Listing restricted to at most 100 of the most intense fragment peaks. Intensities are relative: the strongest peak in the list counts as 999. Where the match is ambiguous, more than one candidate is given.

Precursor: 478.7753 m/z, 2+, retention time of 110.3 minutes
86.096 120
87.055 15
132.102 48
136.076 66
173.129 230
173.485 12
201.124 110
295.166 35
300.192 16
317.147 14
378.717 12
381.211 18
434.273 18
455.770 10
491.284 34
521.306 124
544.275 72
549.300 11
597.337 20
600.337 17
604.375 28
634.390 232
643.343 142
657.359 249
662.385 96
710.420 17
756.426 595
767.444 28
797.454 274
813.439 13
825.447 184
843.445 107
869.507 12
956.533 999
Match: SIVNLPSNL
Chance of being right: 0.90
PTMs: none; Calculated monoisotopic mass: 955.5338 Da; Intensity explained: 47%; Backbone bonds with an ion: 4 of 8; Protein: ATP-binding cassette sub-family E member 1 (ABCE1, P61221); Position in protein: 71-79; Protein's organism: Homo sapiens; Order taken from the database: N4-N8
Peak labels:
immonium L/I: 86.096
immonium N: 87.055
y1: 132.102
a2: 173.129
b2: 201.124
b3: 300.192
y6: 657.359
y7: 756.426
a8: 797.454
b8: 825.447
y8: 869.507

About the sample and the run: The biological source of the sample is Homo sapiens. The sample: run type: fraction series; strain: SK-N-MC expressing HLA-A*02:01; material: cells; health: Ewing sarcoma; treatment: untreated; extract: HLA class I peptides (bb7.2 immunoprecipitation); fraction: 6. The peptides went into the measurement without being digested by a protease. Measured on Orbitrap Fusion.